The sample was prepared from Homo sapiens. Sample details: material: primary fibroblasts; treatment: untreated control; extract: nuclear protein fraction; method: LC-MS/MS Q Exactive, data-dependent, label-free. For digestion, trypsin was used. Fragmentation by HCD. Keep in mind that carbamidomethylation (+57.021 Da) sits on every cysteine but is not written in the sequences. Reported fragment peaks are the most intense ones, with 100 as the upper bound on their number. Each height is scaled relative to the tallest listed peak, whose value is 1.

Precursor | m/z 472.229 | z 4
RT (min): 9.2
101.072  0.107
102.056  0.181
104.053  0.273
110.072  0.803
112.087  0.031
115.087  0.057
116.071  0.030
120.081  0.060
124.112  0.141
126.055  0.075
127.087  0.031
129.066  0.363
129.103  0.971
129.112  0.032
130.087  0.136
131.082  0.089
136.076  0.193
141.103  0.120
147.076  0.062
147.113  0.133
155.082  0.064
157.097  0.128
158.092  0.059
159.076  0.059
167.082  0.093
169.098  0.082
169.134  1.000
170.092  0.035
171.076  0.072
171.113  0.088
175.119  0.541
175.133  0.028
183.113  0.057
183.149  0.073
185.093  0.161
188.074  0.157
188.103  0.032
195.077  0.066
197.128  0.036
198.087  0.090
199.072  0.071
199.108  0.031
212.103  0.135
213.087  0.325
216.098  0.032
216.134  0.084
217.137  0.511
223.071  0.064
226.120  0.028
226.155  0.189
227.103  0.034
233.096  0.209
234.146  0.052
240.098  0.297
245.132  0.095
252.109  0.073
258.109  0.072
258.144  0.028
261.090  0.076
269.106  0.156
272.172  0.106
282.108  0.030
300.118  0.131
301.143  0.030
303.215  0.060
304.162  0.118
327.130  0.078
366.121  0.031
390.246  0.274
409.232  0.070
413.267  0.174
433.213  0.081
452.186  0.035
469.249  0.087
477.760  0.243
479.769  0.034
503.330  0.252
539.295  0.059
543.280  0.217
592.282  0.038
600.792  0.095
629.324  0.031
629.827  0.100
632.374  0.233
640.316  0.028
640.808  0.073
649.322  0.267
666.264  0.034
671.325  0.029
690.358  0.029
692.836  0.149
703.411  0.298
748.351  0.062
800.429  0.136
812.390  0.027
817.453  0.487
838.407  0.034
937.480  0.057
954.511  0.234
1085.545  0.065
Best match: IMEQSPDMHNAEISKR
Match confidence: high, 99%
Molecular formula: C77H128N24O27S2
Calculated monoisotopic mass: 1884.8822 Da
Bonds covered: 13 of 15
Order not shown by the fragments: I1-M2, E3-Q4
Peak assignments:
| m/z | ion |
|---|---|
| 101.072 | immonium Q |
| 102.056 | immonium E |
| 104.053 | immonium M |
| 110.072 | immonium H |
| 112.087 | immonium R-NH3 |
| 129.112 | immonium R |
| 157.097 | int(SP-CO) |
| 158.092 | y1-NH3 |
| 167.082 | int(SP-H2O) |
| 175.119 | y1 |
| 185.093 | int(SP) |
| 188.103 | int(QS-CO) |
| 198.087 | int(QS-H2O) |
| 213.087 | int(PD) |
| 216.098 | int(QS) |
| 216.134 | int(SK) |
| 217.137 | a2 |
| 233.096 | int(ME-CO) |
| 240.098 | int(EQ-H2O) |
| 245.132 | b2 |
| 252.109 | int(HN) |
| 258.109 | int(EQ) |
| 261.090 | int(ME) |
| 269.106 | int(MH) |
| 282.108 | int(SPD-H2O) |
| 300.118 | int(SPD) |
| 303.215 | y2 |
| 390.246 | y3 |
| 409.232 | y7 2+ |
| 433.213 | y11 3+ |
| 452.186 | int(HNAE) |
| 469.249 | y8-NH3 2+ |
| 477.760 | y8 2+ |
| 503.330 | y4 |
| 543.280 | y9 2+ |
| 592.282 | y10-NH3 2+ |
| 600.792 | y10 2+ |
| 632.374 | y5 |
| 640.316 | y11-H2O 2+ |
| 640.808 | y11-NH3 2+ |
| 649.322 | y11 2+ |
| 666.264 | int(PDMHNA) |
| 692.836 | y12 2+ |
| 703.411 | y6 |
| 748.351 | y13-NH3 2+ |
| 800.429 | y7-NH3 |
| 817.453 | y7 |
| 937.480 | y8-NH3 |
| 954.511 | y8 |
| 1085.545 | y9 |